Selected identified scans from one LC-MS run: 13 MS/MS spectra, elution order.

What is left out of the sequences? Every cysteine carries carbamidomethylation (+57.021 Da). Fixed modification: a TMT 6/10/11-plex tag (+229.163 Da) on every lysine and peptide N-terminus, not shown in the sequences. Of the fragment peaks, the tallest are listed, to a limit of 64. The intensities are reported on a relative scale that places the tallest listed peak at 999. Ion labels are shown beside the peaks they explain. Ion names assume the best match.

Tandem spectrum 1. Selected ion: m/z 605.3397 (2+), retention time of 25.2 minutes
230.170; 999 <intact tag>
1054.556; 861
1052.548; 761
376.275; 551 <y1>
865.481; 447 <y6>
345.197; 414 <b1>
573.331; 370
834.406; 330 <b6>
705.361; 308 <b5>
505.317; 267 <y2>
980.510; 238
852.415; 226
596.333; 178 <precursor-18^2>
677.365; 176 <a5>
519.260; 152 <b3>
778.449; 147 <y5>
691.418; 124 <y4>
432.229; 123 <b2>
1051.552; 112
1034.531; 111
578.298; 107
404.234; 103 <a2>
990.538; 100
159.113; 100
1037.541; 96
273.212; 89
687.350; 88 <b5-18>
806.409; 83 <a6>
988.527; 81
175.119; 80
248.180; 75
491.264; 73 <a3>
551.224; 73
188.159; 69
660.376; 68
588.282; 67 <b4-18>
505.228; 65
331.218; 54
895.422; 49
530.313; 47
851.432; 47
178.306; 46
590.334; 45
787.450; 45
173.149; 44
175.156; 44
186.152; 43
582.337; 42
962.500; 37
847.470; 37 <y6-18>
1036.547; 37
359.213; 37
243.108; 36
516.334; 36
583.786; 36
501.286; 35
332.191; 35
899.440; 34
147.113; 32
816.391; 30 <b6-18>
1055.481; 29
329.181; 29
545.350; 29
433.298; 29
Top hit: DSSSVEK
Est. probability: 95%

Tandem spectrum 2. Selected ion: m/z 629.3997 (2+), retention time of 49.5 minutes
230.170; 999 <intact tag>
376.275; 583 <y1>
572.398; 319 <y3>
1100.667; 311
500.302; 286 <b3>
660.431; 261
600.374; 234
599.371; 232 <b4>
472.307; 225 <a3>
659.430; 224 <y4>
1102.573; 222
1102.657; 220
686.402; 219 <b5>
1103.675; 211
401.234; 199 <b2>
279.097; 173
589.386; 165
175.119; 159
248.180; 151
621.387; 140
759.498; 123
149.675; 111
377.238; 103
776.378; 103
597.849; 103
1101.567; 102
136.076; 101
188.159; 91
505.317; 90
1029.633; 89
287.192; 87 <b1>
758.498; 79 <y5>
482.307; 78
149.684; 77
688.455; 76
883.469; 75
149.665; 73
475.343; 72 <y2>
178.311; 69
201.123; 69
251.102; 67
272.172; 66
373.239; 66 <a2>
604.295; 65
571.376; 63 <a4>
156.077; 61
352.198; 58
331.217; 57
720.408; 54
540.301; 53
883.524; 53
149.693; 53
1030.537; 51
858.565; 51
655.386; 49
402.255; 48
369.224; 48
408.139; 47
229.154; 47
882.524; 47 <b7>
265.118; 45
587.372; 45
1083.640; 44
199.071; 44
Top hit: GNVVSPVK
Est. probability: 99%

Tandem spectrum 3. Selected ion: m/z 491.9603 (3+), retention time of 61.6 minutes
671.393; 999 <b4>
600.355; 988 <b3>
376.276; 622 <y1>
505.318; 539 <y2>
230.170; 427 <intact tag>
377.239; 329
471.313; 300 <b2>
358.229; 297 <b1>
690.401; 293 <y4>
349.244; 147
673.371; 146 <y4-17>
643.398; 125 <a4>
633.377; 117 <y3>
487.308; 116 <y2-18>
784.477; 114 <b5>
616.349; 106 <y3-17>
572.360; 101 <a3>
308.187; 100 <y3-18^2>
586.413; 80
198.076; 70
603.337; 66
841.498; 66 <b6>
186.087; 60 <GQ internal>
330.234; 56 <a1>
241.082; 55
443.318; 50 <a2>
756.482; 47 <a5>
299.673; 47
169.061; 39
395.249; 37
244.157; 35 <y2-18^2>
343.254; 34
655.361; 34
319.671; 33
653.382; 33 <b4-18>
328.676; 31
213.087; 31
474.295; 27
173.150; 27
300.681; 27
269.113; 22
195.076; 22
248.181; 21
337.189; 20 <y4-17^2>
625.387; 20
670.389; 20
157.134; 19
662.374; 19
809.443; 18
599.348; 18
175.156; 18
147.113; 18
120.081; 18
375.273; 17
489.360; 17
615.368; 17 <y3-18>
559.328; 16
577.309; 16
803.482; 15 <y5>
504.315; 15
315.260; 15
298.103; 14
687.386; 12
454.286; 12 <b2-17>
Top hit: QLEALGQEK
Est. probability: 99%

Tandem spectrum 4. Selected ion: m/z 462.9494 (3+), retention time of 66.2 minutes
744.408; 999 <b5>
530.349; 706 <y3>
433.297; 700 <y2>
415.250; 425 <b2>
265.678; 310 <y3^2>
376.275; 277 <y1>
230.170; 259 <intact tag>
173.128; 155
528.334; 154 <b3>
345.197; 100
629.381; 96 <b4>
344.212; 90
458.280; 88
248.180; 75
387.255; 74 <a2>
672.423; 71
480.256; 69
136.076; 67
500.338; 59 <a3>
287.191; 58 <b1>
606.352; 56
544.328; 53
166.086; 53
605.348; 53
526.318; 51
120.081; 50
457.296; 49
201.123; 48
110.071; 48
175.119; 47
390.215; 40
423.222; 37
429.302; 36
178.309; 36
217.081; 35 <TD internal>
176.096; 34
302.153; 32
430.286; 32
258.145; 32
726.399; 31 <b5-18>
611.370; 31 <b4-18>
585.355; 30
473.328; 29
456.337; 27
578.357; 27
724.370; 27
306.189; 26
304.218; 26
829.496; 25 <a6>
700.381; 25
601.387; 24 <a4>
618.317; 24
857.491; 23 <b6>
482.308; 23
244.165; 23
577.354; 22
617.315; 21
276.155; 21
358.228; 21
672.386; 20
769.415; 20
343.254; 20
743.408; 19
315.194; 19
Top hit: GQLTDIPGK
Est. probability: 99%

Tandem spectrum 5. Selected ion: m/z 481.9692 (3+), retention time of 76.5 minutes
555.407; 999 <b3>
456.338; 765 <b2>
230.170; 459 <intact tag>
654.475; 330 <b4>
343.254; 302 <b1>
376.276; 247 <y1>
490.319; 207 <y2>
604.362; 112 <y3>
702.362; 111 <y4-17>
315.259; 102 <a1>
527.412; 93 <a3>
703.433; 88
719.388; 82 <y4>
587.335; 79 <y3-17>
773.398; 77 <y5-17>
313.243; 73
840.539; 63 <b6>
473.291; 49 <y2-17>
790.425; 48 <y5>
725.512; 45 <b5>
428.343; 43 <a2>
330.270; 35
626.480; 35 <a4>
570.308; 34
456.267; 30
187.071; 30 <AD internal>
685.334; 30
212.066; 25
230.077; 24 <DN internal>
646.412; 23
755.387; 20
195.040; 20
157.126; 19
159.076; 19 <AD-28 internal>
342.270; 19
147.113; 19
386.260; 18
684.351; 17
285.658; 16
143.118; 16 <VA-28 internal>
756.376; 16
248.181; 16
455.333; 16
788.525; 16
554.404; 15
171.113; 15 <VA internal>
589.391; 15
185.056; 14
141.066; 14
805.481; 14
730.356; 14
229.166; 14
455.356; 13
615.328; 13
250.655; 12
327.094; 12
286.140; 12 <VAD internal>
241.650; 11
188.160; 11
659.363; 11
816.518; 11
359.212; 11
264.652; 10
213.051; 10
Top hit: ILVVADNNK
Est. probability: 99%

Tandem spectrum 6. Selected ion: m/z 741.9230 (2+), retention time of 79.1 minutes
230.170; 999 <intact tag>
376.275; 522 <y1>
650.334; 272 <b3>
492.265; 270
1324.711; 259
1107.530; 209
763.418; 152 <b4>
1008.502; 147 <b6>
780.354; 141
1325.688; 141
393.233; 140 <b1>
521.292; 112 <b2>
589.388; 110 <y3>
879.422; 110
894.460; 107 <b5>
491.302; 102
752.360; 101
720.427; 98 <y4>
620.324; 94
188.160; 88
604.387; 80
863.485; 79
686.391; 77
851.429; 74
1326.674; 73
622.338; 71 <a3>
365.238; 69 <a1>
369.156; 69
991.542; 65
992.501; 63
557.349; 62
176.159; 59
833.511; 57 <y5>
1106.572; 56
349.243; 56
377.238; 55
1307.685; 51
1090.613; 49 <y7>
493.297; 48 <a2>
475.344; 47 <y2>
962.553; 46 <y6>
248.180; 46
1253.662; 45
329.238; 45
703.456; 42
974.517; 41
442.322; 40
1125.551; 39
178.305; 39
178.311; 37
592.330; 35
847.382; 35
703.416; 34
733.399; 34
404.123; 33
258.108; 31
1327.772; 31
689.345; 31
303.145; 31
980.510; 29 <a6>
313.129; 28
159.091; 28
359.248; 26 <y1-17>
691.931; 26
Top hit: YQELMNVK
Est. probability: 99%
Likely co-fragmented peptide: FDQCVLDK [z=2] - y2 (491.302), b2 (492.265), y3 (604.387), b3 (620.324), y4 (703.456), b4 (780.354), y5 (863.485), b5 (879.422), y6 (991.542), b6 (992.501), y7 (1106.572), b7 (1107.530)

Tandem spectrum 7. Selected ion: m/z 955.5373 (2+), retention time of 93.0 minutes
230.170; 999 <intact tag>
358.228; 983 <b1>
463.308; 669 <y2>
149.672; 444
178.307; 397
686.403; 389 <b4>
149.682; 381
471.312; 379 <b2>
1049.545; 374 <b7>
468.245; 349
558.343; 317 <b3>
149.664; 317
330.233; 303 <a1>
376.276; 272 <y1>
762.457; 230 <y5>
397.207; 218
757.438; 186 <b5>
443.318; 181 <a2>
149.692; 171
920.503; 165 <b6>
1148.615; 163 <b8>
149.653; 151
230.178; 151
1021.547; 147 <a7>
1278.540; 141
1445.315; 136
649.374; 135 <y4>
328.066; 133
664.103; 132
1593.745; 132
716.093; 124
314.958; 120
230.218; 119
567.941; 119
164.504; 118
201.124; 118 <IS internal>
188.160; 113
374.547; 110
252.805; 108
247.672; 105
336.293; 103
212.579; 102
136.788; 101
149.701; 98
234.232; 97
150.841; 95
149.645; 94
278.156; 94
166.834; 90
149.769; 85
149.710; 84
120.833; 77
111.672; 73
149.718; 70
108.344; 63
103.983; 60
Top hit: QISQAYEVLADSK
Est. probability: 99%

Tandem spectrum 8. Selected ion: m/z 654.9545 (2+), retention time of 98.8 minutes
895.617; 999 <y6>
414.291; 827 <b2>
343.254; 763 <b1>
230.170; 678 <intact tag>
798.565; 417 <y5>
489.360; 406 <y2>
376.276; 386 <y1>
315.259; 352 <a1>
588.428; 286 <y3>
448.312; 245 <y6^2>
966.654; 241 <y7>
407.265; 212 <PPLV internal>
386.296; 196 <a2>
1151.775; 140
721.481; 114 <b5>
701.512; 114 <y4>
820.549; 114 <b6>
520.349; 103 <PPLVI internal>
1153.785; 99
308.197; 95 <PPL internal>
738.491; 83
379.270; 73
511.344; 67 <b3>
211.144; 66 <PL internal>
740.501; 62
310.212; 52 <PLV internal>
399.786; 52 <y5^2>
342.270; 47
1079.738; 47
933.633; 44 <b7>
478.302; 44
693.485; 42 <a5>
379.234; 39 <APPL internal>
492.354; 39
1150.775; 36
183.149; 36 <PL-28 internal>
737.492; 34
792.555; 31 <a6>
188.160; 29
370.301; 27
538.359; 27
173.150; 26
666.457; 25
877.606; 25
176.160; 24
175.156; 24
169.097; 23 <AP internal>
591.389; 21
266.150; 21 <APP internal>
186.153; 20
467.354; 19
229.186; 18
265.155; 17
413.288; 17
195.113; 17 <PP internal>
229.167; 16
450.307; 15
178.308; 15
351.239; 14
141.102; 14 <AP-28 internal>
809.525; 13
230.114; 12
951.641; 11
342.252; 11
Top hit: LAPPLVIK
Est. probability: 99%

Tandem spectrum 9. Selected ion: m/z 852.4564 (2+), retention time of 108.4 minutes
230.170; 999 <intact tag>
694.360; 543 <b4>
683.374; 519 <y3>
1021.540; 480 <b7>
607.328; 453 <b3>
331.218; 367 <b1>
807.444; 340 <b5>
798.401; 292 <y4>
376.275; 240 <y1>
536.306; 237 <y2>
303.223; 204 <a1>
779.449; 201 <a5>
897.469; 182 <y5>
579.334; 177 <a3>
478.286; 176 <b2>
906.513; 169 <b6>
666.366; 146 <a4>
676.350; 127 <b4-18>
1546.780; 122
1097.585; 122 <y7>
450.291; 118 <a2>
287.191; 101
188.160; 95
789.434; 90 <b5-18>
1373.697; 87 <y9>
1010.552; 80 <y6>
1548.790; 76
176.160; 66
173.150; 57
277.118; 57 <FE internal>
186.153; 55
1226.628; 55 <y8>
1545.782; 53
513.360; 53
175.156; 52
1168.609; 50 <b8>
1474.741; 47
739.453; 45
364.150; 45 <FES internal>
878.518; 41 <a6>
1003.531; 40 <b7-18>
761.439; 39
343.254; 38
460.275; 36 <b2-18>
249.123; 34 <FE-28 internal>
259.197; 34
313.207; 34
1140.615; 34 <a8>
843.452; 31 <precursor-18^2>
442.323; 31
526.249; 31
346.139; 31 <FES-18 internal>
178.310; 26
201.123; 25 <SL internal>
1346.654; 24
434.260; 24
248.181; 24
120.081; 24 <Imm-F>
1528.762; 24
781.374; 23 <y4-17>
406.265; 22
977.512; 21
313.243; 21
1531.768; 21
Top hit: TFESLVDFCK
Est. probability: 99%

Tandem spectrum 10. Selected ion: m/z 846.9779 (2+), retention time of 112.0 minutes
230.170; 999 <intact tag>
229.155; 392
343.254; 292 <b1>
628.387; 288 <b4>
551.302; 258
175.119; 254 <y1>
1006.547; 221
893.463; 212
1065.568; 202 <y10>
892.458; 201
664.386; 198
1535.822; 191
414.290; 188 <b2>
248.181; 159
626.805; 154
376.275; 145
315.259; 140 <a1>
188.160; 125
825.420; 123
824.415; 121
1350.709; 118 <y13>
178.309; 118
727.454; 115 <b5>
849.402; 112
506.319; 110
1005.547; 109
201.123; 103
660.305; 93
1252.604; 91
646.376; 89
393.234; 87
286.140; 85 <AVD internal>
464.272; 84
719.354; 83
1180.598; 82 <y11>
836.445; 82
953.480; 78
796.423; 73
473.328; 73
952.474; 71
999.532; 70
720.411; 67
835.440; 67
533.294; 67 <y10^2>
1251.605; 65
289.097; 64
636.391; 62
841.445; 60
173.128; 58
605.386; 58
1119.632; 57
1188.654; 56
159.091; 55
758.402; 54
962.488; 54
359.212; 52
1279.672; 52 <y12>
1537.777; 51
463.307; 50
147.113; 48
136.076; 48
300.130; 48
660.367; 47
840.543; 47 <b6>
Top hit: LAVDVIASSFGQTR
Est. probability: 99%

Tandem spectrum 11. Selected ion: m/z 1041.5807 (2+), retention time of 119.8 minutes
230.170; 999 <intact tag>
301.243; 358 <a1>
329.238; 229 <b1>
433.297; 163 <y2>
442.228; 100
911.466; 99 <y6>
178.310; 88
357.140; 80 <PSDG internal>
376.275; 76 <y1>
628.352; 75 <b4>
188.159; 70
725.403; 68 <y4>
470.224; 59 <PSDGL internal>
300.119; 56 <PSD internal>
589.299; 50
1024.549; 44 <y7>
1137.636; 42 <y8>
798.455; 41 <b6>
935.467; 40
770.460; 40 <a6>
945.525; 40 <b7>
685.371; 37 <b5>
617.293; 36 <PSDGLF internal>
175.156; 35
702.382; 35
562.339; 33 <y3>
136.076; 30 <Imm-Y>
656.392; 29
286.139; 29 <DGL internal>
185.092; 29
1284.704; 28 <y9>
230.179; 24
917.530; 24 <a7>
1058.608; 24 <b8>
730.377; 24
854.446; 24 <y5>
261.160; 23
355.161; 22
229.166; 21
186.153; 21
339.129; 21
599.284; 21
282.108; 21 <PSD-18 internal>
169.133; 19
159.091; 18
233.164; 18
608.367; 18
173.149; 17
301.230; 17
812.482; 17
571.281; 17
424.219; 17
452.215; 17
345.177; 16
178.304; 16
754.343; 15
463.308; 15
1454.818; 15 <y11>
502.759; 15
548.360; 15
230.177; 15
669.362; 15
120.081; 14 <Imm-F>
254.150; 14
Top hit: VPSDGLFLIGEYEGK
Est. probability: 99%

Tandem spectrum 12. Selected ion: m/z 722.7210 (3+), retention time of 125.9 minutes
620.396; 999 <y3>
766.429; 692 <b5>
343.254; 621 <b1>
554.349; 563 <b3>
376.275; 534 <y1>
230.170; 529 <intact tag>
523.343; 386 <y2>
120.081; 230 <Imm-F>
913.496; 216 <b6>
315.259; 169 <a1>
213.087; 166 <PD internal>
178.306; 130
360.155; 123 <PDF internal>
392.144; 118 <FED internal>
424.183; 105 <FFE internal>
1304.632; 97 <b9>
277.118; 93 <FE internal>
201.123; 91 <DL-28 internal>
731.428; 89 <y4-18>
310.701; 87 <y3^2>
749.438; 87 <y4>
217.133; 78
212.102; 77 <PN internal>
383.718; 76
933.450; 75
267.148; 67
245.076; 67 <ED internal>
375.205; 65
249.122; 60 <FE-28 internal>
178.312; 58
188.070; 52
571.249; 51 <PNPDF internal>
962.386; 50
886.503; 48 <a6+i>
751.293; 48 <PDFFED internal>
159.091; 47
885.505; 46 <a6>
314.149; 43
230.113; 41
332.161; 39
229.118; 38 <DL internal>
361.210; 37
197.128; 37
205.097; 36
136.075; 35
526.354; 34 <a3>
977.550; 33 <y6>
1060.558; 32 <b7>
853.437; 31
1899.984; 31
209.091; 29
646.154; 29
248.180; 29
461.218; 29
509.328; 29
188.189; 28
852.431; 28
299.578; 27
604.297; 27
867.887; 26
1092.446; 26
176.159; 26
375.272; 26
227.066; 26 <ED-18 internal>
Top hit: IPNPDFFEDLEPFK
Est. probability: 99%

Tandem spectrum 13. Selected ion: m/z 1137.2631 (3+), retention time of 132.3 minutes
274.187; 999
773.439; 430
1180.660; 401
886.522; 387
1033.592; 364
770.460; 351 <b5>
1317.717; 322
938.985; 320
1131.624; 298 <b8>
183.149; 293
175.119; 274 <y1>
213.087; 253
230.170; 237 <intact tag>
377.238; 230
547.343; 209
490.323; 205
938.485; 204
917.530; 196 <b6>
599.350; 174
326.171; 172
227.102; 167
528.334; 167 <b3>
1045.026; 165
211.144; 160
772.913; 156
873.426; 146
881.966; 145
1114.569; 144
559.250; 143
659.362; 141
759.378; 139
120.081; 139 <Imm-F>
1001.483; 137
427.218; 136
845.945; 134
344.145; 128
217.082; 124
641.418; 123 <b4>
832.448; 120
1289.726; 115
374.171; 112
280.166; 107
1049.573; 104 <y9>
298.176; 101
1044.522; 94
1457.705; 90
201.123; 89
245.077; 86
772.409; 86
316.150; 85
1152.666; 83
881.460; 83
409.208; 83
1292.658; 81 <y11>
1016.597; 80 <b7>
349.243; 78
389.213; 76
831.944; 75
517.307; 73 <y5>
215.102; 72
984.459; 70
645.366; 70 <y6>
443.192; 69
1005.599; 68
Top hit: QGLLEFVDITATNNTSAIQDYLQQLTGAR
Est. probability: 90%

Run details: The sample was prepared from Mus musculus. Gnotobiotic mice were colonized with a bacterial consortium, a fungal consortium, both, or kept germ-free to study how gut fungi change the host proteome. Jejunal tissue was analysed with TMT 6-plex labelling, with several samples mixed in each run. Sample details: material: jejunal tissue. The enzyme used for digestion was trypsin. Instrument and fragmentation method: Orbitrap Fusion Lumos, HCD.